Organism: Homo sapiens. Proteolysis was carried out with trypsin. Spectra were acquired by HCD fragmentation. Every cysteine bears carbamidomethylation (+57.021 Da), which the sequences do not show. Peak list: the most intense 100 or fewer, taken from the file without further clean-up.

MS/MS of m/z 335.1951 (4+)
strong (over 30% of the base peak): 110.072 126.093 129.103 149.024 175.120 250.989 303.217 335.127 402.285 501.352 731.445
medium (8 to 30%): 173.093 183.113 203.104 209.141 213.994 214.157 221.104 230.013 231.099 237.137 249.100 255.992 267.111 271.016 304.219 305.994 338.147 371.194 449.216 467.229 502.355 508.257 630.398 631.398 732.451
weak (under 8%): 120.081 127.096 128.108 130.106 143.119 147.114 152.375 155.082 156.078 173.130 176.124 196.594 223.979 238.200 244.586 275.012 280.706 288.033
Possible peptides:
- (+42.01)-KAEHVTEVVKR 99%
Chemical formula: C58H100N18O18
Share of listed intensity explained: 60%
Protein match: Tumor protein 63 (TP63, Q9H3D4)
Protein positions: 233-243
Organism: Homo sapiens
Measured neutral mass: 1336.751 Da
Matched peaks: y3 = 402.285; y1 = 175.120; y2 = 303.217; immonium H = 110.072; y4 = 501.352; y6 = 731.445; int. EH-H2O = 249.100; int. HV = 237.137; int. HV-CO = 209.141; int. TE = 231.099; b4 = 508.257; int. EH = 267.111; int. EHVT = 467.229; b3 = 371.194; y6 13C = 732.451; int. TE-CO = 203.104; a2 = 214.157; int. AEH = 338.147; y5 = 630.398; y2 13C = 304.219; y4 13C = 502.355; y1 13C = 176.124; a1 = 143.119